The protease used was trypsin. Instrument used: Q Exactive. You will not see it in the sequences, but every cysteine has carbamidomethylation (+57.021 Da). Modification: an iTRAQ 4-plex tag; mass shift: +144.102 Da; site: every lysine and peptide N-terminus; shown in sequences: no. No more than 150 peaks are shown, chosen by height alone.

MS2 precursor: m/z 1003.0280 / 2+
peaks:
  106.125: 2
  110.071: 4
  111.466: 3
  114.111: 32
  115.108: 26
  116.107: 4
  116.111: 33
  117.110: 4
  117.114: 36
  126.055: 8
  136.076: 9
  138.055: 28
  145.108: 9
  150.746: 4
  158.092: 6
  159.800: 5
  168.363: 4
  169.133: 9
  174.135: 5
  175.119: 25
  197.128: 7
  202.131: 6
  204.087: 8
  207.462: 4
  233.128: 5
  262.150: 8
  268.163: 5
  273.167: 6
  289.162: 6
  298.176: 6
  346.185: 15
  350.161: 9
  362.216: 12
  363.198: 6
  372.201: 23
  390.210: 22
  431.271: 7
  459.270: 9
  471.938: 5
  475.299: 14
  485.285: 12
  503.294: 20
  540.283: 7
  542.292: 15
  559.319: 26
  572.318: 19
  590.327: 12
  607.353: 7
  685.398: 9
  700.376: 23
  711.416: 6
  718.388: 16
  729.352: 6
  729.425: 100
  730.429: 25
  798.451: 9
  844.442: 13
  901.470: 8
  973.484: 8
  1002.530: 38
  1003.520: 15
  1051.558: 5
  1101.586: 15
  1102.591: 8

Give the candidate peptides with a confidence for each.
GSTLSQWSLGN[Deamidated]GIPVTSR
How sure: confident
Other contenders: nothing close

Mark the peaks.
tag reporter: 114.11
tag reporter: 115.11
tag reporter: 116.11
tag reporter: 116.11
tag reporter: 117.11
tag reporter: 117.11
whole tag: 145.11
y1-NH3: 158.09
int PV-CO: 169.13
a1: 174.14
y1: 175.12
int PV: 197.13
b1: 202.13
y2: 262.15
int GIP: 268.16
b2: 289.16
int PVT: 298.18
a3: 362.22
y3: 363.20
b3-H2O: 372.20
b3: 390.21
a4: 475.30
b4-H2O: 485.29
b4: 503.29
y5-NH3: 542.29
y5: 559.32
b5-H2O: 572.32
b5: 590.33
b6-H2O: 700.38
y7-H2O: 711.42
b6: 718.39
y7: 729.43
y7 iso1: 730.43
y8: 844.44
y9: 901.47
b8-H2O: 973.48
y11: 1101.59
y11 iso1: 1102.59

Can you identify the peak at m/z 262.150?
m/z 262.150 is due to y2, that is, the last 2 residues (SR), charge 1+.

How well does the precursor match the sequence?
The theoretical m/z is 1003.0272, which gives an error of +0.8 ppm.